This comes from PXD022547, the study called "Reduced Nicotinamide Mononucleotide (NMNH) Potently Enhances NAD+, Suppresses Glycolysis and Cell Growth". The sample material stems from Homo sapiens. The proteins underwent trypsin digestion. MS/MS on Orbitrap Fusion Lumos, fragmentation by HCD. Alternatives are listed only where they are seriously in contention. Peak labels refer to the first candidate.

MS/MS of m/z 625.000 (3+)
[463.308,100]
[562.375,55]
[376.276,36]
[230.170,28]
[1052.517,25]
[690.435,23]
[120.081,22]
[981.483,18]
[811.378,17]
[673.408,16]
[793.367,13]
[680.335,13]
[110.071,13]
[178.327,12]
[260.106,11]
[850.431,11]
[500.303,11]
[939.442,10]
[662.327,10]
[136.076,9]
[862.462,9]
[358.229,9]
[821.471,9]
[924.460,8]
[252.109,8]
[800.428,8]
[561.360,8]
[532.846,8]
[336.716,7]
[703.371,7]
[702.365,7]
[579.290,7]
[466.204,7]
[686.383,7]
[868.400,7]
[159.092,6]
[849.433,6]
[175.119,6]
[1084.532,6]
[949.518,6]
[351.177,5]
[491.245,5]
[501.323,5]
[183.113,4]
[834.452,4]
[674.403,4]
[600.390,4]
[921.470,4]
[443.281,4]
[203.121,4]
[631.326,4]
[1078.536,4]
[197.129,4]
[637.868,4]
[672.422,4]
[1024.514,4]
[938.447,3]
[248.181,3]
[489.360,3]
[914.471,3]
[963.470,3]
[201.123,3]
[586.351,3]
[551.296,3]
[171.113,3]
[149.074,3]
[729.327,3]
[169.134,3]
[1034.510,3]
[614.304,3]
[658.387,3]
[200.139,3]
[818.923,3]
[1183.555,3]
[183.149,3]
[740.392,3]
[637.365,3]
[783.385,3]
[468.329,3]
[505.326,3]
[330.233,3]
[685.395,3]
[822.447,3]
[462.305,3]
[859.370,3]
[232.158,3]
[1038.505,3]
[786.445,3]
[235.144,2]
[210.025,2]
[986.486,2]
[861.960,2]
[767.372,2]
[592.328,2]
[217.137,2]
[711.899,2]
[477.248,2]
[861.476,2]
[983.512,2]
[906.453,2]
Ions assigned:
376.276 y1
463.308 y2
232.158 y2^2+
562.375 y3
690.435 y4
821.471 y5
252.109 b3
351.177 b4
466.204 b5
579.290 b6
680.335 b7
811.378 b8
924.460 b9
981.483 b10
491.245 b10^2+
1052.517 b11
1183.555 b12
672.422 y4-H2O
673.408 y4-NH3
336.716 y4-H2O^2+
662.327 b7-H2O
793.367 b8-H2O
906.453 b9-H2O
963.470 b10-H2O
1034.510 b11-H2O
551.296 a6
783.385 a8
171.113 int LG
260.106 int MQ
110.071 imm. H
230.170 tag ion
Rank 1: GGHVDLTMLGAMQVSK[TMT6plex]
Confidence: 99%
Monoisotopic mass: 1871.9800 Da | Matched intensity: 59% | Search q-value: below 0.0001 | Protein's organism: Homo sapiens | Order taken from the database: G1-H3